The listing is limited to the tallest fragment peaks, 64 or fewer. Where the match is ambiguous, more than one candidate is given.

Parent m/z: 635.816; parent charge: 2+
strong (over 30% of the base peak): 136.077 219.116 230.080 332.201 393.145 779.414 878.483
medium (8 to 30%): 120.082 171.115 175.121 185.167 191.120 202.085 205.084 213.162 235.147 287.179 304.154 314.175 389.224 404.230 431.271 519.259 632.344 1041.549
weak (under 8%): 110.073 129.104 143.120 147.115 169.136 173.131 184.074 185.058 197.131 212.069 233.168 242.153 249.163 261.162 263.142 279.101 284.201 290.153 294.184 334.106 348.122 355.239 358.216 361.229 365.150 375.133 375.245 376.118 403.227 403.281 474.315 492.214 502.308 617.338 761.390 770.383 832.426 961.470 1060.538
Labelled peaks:
120.08	immonium F
136.08	immonium Y
175.12	y1
202.09	a2
212.07	b2-H2O
230.08	b2
233.17	internal-FI-CO
235.15	internal-YV-CO
261.16	internal-FI
263.14	internal-YV
279.10	internal-DY
365.15	a3
375.13	b3-H2O
376.12	b3-NH3
393.15	b3
404.23	y4
492.21	b4
519.26	y5
632.34	y6
779.41	y7
878.48	y8
1041.55	y9
Possible sequences:
#1 NDYVFIDTAGR (99%)
Modifications: none | Explained intensity: 52% | Bond coverage: 7 of 10 | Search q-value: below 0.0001 | Precursor neutral mass: 1269.617 Da

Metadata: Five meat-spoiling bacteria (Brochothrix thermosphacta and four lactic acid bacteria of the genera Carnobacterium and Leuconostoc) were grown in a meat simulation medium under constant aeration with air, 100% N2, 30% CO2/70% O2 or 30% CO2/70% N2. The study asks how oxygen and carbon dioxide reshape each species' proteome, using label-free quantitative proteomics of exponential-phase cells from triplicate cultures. Conditions of this sample: material: bacterial cells; medium: meat simulation medium; time: exponential growth phase. Digested with trypsin. Instrument and fragmentation method: Q Exactive HF-X, HCD.